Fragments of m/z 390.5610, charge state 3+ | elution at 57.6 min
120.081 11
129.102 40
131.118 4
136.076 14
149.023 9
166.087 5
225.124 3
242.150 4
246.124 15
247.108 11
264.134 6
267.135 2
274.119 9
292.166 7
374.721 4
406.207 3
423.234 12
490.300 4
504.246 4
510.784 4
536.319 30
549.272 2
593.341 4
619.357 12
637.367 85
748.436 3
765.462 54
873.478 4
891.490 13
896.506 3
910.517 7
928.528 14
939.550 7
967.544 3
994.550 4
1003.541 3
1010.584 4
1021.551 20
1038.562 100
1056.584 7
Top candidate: IQYKTLRTF (very strong, 99%)
Modifications: none | Mass error: +0.6 ppm | Backbone bonds with an ion: 8 of 8 | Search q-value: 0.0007 | Source protein: Nucleoporin Nup37 (NUP37, Q8NFH4) | Position in protein: 61-69 | Observed mass: 1168.661 Da
Peak labels: [(120.081, "imm(F)"), (136.076, "imm(Y)"), (166.087, "y1"), (225.124, "b2-NH3"), (242.150, "b2"), (267.135, "y2"), (292.166, "int. YK"), (374.721, "y6-NH3^2"), (406.207, "y3-NH3"), (423.234, "y3"), (536.319, "y4"), (619.357, "y5-H2O"), (637.367, "y5"), (748.436, "y6-NH3"), (765.462, "y6"), (910.517, "y7-H2O"), (928.528, "y7"), (1056.584, "y8")]

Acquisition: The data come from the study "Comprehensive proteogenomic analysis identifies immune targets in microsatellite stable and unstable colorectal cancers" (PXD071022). Source species: Homo sapiens. Conditions of this sample: material: primary tumor tissue (colon); clinical group: colorectal adenocarcinoma; extract: HLA class I peptides (W6/32 immunoprecipitation). Measurement was carried out with no protease digestion. Instrument: Orbitrap Ascend.